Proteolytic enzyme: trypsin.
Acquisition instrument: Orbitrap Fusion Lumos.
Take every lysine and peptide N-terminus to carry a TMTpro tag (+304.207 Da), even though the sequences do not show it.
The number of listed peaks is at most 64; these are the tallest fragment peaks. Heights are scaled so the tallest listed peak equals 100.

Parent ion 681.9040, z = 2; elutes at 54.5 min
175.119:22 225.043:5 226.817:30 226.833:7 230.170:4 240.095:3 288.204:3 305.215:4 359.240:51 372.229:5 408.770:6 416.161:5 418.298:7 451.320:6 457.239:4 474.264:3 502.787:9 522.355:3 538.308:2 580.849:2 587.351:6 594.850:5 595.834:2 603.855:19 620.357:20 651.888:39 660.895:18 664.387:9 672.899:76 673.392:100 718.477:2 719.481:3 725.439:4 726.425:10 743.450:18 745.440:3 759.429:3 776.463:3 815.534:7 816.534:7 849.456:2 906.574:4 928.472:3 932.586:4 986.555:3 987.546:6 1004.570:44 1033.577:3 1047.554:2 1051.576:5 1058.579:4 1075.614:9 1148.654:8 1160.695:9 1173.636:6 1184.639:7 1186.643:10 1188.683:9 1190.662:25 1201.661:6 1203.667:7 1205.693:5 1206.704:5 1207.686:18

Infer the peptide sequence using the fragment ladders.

Neutral precursor mass: 1361.793 Da, from m/z 681.9040 at charge 2+.

y series, read from the C-terminus, beginning at water plus a proton (19.018):
y1 175.119: +156.101 = R
y2 288.204: +113.085 = L/I
y3 359.240: +71.036 = A
y4 474.264: +115.024 = D
y5 587.351: +113.087 = L/I
y6 743.450: +156.099 = R
Spacing between the final y ion and MH+: 619.35 = residues left unassigned

b ions, from the N-terminus, starting at a proton (1.007):
b1 418.298: +417.291 = L/I with the terminal +304.21
b3 620.357: +202.059 = a gap, perhaps A + M, or C + V, or D + S
b4 776.463: +156.106 = R
b6 1004.570: +228.107 = a gap, perhaps D + L/I, or E + V, or M + P
b7 1075.614: +71.044 = A
b8 1188.683: +113.069 = L/I
(MH+ - H2O) less the final b ion: 156.11 = R

These singly charged ions give only part of the sequence: L[202.059 Da]RLDALR. L is written for L/I.

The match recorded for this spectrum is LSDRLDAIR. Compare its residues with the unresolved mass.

202.059: SD, 202.059 by calculation
The peptide's calculated mass is 1361.795 Da.

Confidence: very strong, 99%
Annotation: 175.119 = y1 | 288.204 = y2 | 305.215 = cleaved tag | 359.240 = y3 | 372.229 = y6^2+ | 418.298 = b1 | 457.239 = y4-NH3 | 474.264 = y4 | 502.787 = b6^2+ | 538.308 = b7^2+ | 587.351 = y5 | 594.850 = b8^2+ | 620.357 = b3 | 672.899 = precursor-H2O^2+ | 673.392 = precursor-NH3^2+ | 725.439 = y6-H2O | 726.425 = y6-NH3 | 743.450 = y6 | 759.429 = b4-NH3 | 776.463 = b4 | 928.472 = y8-NH3 | 986.555 = b6-H2O | 987.546 = b6-NH3 | 1004.570 = b6 | 1058.579 = b7-NH3 | 1075.614 = b7 | 1160.695 = a8 | 1188.683 = b8